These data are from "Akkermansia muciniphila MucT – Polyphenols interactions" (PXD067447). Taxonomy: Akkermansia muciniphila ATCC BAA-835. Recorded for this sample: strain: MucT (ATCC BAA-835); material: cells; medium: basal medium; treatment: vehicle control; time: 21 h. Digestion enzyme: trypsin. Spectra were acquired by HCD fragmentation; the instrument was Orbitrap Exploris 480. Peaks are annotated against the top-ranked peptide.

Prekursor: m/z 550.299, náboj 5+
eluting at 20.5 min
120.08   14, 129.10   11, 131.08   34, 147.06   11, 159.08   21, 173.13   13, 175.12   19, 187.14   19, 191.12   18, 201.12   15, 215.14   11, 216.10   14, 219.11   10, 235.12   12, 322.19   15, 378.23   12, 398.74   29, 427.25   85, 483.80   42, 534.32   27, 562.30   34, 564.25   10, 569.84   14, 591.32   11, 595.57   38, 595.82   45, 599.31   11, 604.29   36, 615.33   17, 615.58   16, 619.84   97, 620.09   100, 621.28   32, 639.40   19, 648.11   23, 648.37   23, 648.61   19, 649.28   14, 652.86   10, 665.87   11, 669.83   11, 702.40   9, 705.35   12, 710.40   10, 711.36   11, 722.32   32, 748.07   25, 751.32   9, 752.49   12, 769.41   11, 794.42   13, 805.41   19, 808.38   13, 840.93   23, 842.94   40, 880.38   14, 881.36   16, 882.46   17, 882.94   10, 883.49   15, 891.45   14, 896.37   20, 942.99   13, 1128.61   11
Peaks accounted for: 175.12 y(1) +R | 398.74 y(7)^2 | 427.25 y(8)^2 +G | 483.80 y(9)^2 +L | 534.32 y(10)^2 +T | 569.84 y(11)^2 +A | 748.07 y(20)^3 | 159.08 b(2) +SA | 805.41 b(14)^2 | 840.93 b(15)^2 +A | 891.45 b(16)^2 +T | 882.94 b(16)-NH3^2 | 131.08 a(2) | 120.08 immonium F
Leading candidate: SALPHNKTQRFEAEATLGPLASPRR
Confidence: 90%
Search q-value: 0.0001
Residues whose order the peaks leave open: S1-A2, L3-H5, N6-E14, P19-R24